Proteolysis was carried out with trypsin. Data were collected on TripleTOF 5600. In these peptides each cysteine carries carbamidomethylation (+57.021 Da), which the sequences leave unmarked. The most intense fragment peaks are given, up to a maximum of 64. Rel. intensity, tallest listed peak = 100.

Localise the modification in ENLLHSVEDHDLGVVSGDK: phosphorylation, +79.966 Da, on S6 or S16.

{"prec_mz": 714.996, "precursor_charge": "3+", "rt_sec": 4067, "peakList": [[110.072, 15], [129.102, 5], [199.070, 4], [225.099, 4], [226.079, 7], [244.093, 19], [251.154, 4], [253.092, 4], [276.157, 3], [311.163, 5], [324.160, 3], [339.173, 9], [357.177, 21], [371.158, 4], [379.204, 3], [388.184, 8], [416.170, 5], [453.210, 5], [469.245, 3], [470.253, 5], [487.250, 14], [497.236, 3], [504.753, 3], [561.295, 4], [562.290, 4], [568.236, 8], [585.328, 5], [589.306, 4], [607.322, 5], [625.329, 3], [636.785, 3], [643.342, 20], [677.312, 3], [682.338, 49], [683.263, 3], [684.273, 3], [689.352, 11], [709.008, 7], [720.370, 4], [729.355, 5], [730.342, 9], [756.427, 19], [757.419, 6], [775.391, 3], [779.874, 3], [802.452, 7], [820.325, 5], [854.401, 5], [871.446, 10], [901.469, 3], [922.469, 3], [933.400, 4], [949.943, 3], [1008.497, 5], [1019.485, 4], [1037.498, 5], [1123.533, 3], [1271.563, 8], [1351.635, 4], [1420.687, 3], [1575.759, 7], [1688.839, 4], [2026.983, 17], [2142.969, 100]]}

The site of modification is S16; the peptide is ENLLHSVEDHDLGVVS[Phospho]GDK. The modification must be on S16, not on S6, to fit b(13)++ at 730.342, y(8) at 854.401 and b(9) at 1037.498.

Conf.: secure
Ion assignments:
- 110.072: H immonium
- 129.102: y(1)-H2O
- 225.099: int(HS)
- 226.079: b(2)-H2O
- 244.093: b(2)
- 253.092: int(DH)
- 357.177: b(3)
- 371.158: y(7)++
- 388.184: y(4)-H3PO4
- 453.210: int(HSVE)
- 470.253: b(4)
- 487.250: y(5)-H3PO4
- 504.753: y(10)-H3PO4++
- 589.306: b(5)-H2O
- 607.322: b(5)
- 636.785: b(11)-NH3++
- 643.342: y(7)-H3PO4
- 682.338: precursor-H3PO4+++
- 730.342: b(13)++
- 756.427: y(8)-H3PO4
- 779.874: b(14)++
- 854.401: y(8)
- 871.446: y(9)-H3PO4
- 901.469: y(17)-H3PO4++
- 922.469: b(8)
- 949.943: b(18)-H3PO4++
- 1008.497: y(10)-H3PO4
- 1019.485: b(9)-H2O
- 1037.498: b(9)
- 1123.533: y(11)-H3PO4
- 1271.563: b(11)-H2O
- 1351.635: y(13)-H3PO4
- 1575.759: y(15)-H3PO4
- 1688.839: y(16)-H3PO4
- 2142.969: precursor